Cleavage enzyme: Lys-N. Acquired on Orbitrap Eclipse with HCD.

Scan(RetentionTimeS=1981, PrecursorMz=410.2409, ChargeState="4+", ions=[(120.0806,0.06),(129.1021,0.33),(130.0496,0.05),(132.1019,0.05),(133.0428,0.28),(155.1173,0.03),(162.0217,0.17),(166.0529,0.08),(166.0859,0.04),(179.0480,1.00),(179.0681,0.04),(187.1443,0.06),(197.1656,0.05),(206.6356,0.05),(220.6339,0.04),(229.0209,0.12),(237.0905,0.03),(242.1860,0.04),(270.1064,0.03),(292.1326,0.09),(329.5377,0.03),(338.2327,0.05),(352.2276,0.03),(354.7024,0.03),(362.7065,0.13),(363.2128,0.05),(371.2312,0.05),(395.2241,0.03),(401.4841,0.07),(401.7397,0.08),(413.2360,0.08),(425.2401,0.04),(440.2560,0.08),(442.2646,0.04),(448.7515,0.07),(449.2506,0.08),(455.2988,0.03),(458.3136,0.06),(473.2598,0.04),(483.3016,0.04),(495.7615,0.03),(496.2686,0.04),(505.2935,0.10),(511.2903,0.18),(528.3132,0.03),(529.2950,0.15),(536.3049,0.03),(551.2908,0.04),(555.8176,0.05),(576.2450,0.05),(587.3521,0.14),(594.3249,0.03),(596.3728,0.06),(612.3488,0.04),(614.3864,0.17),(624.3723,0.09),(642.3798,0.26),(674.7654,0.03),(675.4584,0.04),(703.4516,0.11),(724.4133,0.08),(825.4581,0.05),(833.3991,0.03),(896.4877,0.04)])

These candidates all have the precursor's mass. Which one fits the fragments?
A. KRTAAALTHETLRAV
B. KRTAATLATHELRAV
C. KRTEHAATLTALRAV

Chosen: B (KRTAATLATHELRAV).

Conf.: 99%
Explained peaks:
ion	m/z
b4-NH3++	220.6339
y6++	362.7065
y7++	413.2360
b4-NH3	440.2560
y8++	448.7515
y8++ iso1	449.2506
y4	458.3136
y9++	505.2935
y10++	555.8176
y5	587.3521
b6-NH3	612.3488
y6	724.4133
y7	825.4581
y8	896.4877